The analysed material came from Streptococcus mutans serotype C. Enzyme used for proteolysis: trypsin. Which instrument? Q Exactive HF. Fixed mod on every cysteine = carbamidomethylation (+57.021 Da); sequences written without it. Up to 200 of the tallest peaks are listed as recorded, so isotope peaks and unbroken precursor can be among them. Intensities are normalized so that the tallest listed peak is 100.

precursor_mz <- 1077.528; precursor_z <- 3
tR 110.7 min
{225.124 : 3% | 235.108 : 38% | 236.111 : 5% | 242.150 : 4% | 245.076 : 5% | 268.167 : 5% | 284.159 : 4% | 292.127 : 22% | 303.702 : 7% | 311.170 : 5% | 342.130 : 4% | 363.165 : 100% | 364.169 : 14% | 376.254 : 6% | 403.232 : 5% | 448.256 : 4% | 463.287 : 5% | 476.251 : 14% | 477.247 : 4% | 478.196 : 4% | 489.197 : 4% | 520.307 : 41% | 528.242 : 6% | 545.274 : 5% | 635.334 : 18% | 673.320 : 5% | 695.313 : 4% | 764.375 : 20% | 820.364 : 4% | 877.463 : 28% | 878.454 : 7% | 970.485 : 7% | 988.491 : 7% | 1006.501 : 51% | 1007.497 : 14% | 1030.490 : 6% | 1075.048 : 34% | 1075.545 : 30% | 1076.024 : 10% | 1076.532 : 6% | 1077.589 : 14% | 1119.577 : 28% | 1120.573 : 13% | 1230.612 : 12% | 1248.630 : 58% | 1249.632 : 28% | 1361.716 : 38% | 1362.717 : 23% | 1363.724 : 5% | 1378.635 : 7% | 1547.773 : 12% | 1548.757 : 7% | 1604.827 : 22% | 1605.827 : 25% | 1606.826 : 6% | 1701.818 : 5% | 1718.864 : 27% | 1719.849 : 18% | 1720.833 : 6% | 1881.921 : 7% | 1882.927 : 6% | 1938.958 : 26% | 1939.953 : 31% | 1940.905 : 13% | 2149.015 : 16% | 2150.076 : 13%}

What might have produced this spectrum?
1. AYQISQFDEPIGYNGWIEIELEDGSTKK (confidence 99%)

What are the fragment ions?
376.254 -> y3; 463.287 -> y4; 520.307 -> y5; 635.334 -> y6; 764.375 -> y7; 877.463 -> y8; 1006.501 -> y9; 1119.577 -> y10; 1248.630 -> y11; 1361.716 -> y12; 1547.773 -> y13; 1604.827 -> y14; 1718.864 -> y15; 1881.921 -> y16; 1938.958 -> y17; 1075.048 -> y19++; 235.108 -> b2; 363.165 -> b3; 476.251 -> b4; 988.491 -> y9-H2O; 1230.612 -> y11-H2O; 1701.818 -> y15-NH3; 545.274 -> b5-H2O; 673.320 -> b6-H2O; 448.256 -> a4; 242.150 -> internal QI; 245.076 -> internal DE; 268.167 -> internal PIG; 292.127 -> internal YQ; 342.130 -> internal DEP; 478.196 -> internal SQFD; 489.197 -> internal FDEP; 236.111 -> b2 isotope; 364.169 -> b3 isotope; 1007.497 -> y9 isotope; 1075.545 -> y19++ isotope; 1120.573 -> y10 isotope; 1249.632 -> y11 isotope; 1362.717 -> y12 isotope; 1363.724 -> y12 2nd isotope; 1605.827 -> y14 isotope; 1606.826 -> y14 2nd isotope; 1882.927 -> y16 isotope; 1939.953 -> y17 isotope

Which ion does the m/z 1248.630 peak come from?
At m/z 1248.630: y11, corresponding to the last 11 residues (EIELEDGSTKK), charge 1+.

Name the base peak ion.
m/z 363.165 is due to b3, that is, the first 3 residues (AYQ), charge 1+.

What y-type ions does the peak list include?
y3, y4, y5, y6, y7, y8, y9, y10, y11, y12, y13, y14, y15, y16, y17 and y19.